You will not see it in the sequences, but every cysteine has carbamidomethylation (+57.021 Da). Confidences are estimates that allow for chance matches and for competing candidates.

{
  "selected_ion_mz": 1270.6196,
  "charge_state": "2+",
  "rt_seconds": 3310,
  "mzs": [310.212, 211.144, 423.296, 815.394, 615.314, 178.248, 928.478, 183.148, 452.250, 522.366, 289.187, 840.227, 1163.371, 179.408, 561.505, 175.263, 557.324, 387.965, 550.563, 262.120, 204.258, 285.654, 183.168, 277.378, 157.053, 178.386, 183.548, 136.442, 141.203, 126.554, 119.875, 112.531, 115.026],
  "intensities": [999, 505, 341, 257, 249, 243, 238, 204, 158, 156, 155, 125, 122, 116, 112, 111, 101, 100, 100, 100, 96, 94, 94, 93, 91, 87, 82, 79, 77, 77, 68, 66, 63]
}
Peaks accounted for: y3 +AAK (289.187), y4 +Y (452.250), y5 +Y (615.314), y7 +AE (815.394), y8 +L (928.478), b2 +[Delta:H(2)C(2)]-AL (211.144), b3 +V (310.212), b4 +I (423.296), b5 +V (522.366), a2 (183.148)
Peptide: [Delta:H(2)C(2)]-ALVIVGGDDSNTNACVLAEYYAAK (prob. 0.40)

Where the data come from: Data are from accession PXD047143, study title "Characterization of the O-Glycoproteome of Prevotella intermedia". Species sampled: Prevotella intermedia ATCC 25611 = DSM 20706. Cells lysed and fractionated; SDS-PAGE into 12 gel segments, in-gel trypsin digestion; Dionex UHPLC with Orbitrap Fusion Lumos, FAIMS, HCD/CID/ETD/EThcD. Sample conditions: strain: ATCC 25611. Protease used: trypsin. Data acquired on Orbitrap Fusion Lumos.